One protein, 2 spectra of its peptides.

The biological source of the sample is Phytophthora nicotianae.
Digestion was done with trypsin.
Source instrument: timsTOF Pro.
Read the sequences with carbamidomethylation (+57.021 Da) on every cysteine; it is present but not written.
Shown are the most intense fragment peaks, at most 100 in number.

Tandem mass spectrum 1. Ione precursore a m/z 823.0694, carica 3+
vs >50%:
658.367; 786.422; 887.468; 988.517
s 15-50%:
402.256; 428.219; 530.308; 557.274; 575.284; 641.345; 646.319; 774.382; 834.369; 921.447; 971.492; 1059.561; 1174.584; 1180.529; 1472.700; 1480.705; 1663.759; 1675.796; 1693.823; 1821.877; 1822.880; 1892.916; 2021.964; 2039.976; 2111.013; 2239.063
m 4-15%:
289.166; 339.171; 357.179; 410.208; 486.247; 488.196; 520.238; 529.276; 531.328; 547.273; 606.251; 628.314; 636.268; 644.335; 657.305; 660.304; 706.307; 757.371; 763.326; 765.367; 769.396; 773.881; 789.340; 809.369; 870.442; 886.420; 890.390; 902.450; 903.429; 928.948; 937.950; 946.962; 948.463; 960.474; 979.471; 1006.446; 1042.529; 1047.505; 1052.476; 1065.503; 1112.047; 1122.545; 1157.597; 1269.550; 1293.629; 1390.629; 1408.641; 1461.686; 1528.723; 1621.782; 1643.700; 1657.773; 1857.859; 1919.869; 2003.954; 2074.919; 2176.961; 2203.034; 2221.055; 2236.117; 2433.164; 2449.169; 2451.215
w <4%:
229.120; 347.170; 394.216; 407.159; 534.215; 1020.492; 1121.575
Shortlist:
  EVQAFAQFGSDLDATTQQQLNR (very high, 99%)
Fragment annotation: 229.120 is b2, 289.166 is y2, 339.171 is b3-H2O, 347.170 is int. QAF, 357.179 is b3, 407.159 is int. FGSD, 410.208 is b4-H2O, 428.219 is b4, 486.247 is y8-NH3++, 530.308 is y4, 557.274 is b5-H2O, 575.284 is b5, 628.314 is b6-H2O, 641.345 is y5-NH3, 644.335 is y11++, 646.319 is b6, 658.367 is y5, 765.367 is y14-NH3++, 769.396 is y6-NH3, 773.881 is y14++, 774.382 is b7, 786.422 is y6, 870.442 is y7-NH3, 887.468 is y7, 902.450 is y16-H2O++, 903.429 is b8-H2O, 921.447 is b8, 937.950 is y17-H2O++, 946.962 is y17++, 960.474 is b9-H2O, 971.492 is y8-NH3, 988.517 is y8, 1020.492 is y18++, 1042.529 is y9-NH3, 1047.505 is b10-H2O, 1059.561 is y9, 1065.503 is b10, 1174.584 is y10, 1180.529 is b11, 1293.629 is b12, 1390.629 is b13-H2O, 1408.641 is b13, 1461.686 is b14-H2O, 1472.700 is y13-NH3, 1528.723 is y14-H2O, 1663.759 is b16-H2O, 1675.796 is y15-H2O, 1693.823 is y15, 1821.877 is y16, 1822.880 is y16 isotope, 1892.916 is y17, 1919.869 is b18-H2O, 2021.964 is y18-H2O, 2039.976 is y18, 2111.013 is y19, 2221.055 is y20-H2O, 2239.063 is y20

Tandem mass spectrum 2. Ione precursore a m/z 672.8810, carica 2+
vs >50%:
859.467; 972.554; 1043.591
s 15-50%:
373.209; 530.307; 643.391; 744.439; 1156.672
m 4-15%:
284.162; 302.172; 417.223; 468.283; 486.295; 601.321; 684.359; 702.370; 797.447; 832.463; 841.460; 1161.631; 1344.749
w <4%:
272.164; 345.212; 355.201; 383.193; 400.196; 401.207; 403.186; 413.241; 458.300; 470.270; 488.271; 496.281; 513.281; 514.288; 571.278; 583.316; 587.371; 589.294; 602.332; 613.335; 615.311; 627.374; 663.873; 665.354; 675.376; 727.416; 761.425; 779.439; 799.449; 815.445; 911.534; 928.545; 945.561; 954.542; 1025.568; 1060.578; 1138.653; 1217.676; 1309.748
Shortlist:
  TSIAIDTIINQR (very high, 99%)
Fragment annotation: 272.164 is int. SIA, 284.162 is b3-H2O, 302.172 is b3, 345.212 is a4, 355.201 is b4-H2O, 373.209 is b4, 400.196 is y3-NH3, 401.207 is int. AIDT, 413.241 is int. IAID, 417.223 is y3, 458.300 is a5, 468.283 is b5-H2O, 486.295 is b5, 513.281 is y4-NH3, 530.307 is y4, 583.316 is b6-H2O, 601.321 is b6, 643.391 is y5, 663.873 is precursor-H2O++, 684.359 is b7-H2O, 702.370 is b7, 727.416 is y6-NH3, 744.439 is y6, 797.447 is b8-H2O, 841.460 is y7-H2O, 859.467 is y7, 928.545 is b9, 954.542 is y8-H2O, 972.554 is y8, 1043.591 is y9, 1138.653 is y10-H2O, 1156.672 is y10, 1344.749 is precursor

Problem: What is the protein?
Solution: ATP synthase subunit alpha (atp1, A0A222AK68).

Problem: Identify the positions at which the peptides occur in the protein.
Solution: TSIAIDTIINQR (174-185), EVQAFAQFGSDLDATTQQQLNR (397-418).

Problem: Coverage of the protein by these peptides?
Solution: Residue count: 34 covered of 509 total (7%).